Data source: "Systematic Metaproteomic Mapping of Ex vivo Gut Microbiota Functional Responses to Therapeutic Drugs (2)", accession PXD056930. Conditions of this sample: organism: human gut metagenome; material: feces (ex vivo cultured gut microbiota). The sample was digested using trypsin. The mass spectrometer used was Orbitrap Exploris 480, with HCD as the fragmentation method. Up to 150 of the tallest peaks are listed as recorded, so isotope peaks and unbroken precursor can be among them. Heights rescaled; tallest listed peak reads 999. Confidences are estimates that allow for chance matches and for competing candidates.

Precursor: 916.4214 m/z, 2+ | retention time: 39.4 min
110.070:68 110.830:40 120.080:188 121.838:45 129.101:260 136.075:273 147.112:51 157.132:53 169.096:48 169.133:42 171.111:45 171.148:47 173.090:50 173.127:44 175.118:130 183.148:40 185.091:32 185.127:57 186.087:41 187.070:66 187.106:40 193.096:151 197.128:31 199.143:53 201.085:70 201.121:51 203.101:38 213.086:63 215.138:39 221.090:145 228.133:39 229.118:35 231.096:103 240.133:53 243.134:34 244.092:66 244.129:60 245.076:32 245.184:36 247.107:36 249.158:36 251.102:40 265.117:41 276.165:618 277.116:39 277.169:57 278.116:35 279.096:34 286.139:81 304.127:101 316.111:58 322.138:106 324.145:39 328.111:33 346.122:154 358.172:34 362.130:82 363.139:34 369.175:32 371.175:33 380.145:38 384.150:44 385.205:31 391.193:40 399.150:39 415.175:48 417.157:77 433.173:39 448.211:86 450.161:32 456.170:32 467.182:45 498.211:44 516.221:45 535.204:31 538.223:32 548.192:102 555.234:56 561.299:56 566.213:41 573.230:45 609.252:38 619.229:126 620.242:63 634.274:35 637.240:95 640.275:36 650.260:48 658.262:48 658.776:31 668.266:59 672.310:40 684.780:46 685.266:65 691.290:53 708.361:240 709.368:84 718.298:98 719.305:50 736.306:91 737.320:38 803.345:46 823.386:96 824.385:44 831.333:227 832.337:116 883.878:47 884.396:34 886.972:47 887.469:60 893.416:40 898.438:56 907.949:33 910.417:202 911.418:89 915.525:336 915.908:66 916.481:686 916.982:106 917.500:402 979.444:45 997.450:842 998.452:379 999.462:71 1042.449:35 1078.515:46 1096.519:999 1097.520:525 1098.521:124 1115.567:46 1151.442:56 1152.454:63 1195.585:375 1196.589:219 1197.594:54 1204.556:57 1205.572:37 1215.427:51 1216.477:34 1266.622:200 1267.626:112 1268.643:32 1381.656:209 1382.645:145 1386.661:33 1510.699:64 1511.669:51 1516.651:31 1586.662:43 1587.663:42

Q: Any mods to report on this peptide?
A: None.

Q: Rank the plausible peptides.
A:
  GYTEDAVVSSDFLGDTR [0.99]

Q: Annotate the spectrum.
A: 1096.519 is y10, 997.450 is y9, 276.165 is y2, 1097.520 is y10 iso1, 998.452 is y9 iso1, 1195.585 is y11, 136.075 is immonium Y, 708.361 is y6, 1196.589 is y11 iso1, 1381.656 is y13, 910.417 is y8, 1266.622 is y12, 120.080 is immonium F, 346.122 is int. TED, 193.096 is a2, 221.090 is b2, 175.118 is y1, 619.229 is b6-H2O, 1098.521 is y10 iso2, 1267.626 is y12 iso1, 322.138 is b3, 231.096 is int. TE, 548.192 is b5-H2O, 304.127 is b3-H2O, 718.298 is b7-H2O, 823.386 is y7, 637.240 is b6, 736.306 is b7, 911.418 is y8 iso1, 448.211 is y4, 709.368 is y6 iso1, 286.139 is int. DAV, 417.157 is int. TEDA, 999.462 is y9 iso2, 187.070 is int. DA, 1510.699 is y14, 213.086 is int. TE-H2O, 316.111 is int. EDA, 277.169 is y2 iso1, 561.299 is y5, 1197.594 is y11 iso2, 199.143 is int. VV, 719.305 is b7-H2O iso1, 169.096 is int. VS-H2O, 171.148 is int. VV-CO, 1078.515 is y10-H2O, 979.444 is y9-H2O, 171.111 is int. AV, 824.385 is y7 iso1, 265.117 is int. YT, 391.193 is y3, 187.106 is int. VS, 433.173 is b4-H2O, 203.101 is int. TE-CO, 247.107 is int. YT-H2O, 328.111 is int. TED-H2O, 245.076 is int. ED, 385.205 is int. DAVV